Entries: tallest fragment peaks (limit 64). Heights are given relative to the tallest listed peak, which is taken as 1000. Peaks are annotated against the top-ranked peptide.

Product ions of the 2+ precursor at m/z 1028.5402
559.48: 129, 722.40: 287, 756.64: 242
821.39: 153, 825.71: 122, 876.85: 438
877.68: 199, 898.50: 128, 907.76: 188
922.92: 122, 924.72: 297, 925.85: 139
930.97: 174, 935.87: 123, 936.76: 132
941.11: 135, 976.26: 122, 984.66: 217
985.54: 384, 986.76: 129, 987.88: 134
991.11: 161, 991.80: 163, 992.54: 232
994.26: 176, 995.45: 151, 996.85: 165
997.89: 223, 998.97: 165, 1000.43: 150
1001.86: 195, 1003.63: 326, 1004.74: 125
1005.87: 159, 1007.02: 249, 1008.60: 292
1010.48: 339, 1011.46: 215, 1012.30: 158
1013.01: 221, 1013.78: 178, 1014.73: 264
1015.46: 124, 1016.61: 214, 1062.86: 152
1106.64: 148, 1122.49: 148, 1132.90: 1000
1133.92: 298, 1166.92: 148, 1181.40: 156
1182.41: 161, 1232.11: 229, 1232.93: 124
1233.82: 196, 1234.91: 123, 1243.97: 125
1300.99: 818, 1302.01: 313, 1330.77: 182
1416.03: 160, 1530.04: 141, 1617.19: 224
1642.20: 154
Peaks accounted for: 1132.90: y10, 1300.99: y12, 1416.03: y13, 1530.04: y14, 922.92: y17²⁺, 756.64: b7, 924.72: b9, 907.76: b9-NH3, 825.71: a8, 925.85: b9+i, 1133.92: y10+i, 1302.01: y12+i
Matches: {"VLNISNDPAPGYNIEQLAK": 0.90}
Molecular formula: C91H146N24O30
Monoisotopic mass: 2055.0637 Da
Precursor error: +1.1 ppm
Bonds covered: 5 of 18
Protein: Glycoprotease 2 (GCP2, D8SCG1)
Measured neutral mass: 2055.066 Da

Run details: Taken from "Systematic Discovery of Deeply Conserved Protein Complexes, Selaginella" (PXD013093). The sample was obtained from Selaginella moellendorffii. Co-fractionation mass spectrometry of a native protein extract from the spike moss Selaginella moellendorffii to discover conserved protein complexes. One extract from green tissue was separated by size exclusion chromatography and by a triple-column ion exchange series, and each fraction was analysed by LC-MS/MS. Recorded for this sample: run type: fraction series; material: green tissue; extract: native protein extract, size exclusion chromatography; fraction: SEC fraction 23. Proteolysis was carried out with trypsin. Which instrument? Orbitrap Fusion Lumos. Fragment masses are of low resolution, good to about 0.5 m/z.